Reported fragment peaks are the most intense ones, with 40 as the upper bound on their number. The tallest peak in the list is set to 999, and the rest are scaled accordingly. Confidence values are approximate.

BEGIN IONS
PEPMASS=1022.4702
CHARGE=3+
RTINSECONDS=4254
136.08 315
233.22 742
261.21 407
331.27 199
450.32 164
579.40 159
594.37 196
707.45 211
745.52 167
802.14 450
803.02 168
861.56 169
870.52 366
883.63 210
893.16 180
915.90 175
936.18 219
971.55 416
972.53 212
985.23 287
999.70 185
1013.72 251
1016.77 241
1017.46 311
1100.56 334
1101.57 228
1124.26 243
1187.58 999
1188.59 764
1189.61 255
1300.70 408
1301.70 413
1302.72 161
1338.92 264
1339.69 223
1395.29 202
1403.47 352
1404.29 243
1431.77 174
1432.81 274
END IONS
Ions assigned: y3+ = 450.32 | y4+ = 579.40 | y5+ = 707.45 | y6+ = 870.52 | y7+ = 971.55 | y8+ = 1100.56 | y9+ = 1187.58 | y9++ = 594.37 | y10+ = 1300.70 | y18++ = 1124.26 | y22++ = 1338.92 | y22+++ = 893.16 | y23++ = 1403.47 | y23+++ = 936.18 | b2+ = 261.21 | b14++ = 802.14 | b15++ = 883.63 | a2+ = 233.22 | precursor-H2O+++ = 1016.77 | imm Y = 136.08 | y7+ iso1 = 972.53 | y8+ iso1 = 1101.57
Putative peptide: LFEGENEHLSSMNNYLSETYQEFRK 99%
Monoisotopic mass: 3064.3873 Da
Error: +0.5 ppm
Cleavages seen: 12 of 24
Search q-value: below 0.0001

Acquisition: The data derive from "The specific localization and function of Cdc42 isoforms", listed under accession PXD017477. The sample is from Homo sapiens. Sample details: strain: HEK; material: cell lysate; extract: GFP-Trap immunoprecipitation, on-bead trypsin/LysC digest; time: 2 days after transfection. Proteolysis was carried out with trypsin. Spectra were acquired by HCD fragmentation; the instrument was Orbitrap Fusion. Fragment masses are of low resolution, good to about 0.5 m/z.